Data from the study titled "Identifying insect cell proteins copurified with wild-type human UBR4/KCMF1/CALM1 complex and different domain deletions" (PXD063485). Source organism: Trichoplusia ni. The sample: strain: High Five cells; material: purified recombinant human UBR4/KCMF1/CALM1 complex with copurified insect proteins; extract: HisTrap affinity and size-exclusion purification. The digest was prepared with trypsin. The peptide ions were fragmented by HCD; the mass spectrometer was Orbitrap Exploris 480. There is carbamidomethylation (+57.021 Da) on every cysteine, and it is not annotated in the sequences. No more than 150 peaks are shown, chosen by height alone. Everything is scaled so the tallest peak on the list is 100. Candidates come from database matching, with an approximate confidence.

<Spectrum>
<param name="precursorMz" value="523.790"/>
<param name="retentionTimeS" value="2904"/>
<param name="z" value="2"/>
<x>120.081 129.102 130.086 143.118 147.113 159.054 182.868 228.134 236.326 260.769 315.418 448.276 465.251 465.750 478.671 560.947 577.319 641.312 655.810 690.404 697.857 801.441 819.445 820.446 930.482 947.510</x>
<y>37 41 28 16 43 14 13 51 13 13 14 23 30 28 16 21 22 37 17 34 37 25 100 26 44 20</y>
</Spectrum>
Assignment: VQELESLTK
Match confidence: very strong, 99%
Next best: none close
PTMs: none
Molecular formula: C45H79N11O17
Monoisotopic mass: 1045.5655 Da
Explained intensity: 67%
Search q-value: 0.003
From protein: Formin-like protein isoform X1 (LOC113501774, A0A7E5WDR9)
Protein positions: 491-499
Labelled peaks: 147.113 -> y1 | 448.276 -> y4 | 577.319 -> y5 | 690.404 -> y6 | 819.445 -> y7 | 947.510 -> y8 | 228.134 -> b2 | 129.102 -> y1-H2O | 130.086 -> y1-NH3 | 801.441 -> y7-H2O | 930.482 -> y8-NH3 | 465.251 -> y8-H2O²⁺ | 465.750 -> y8-H2O²⁺ iso1 | 820.446 -> y7 iso1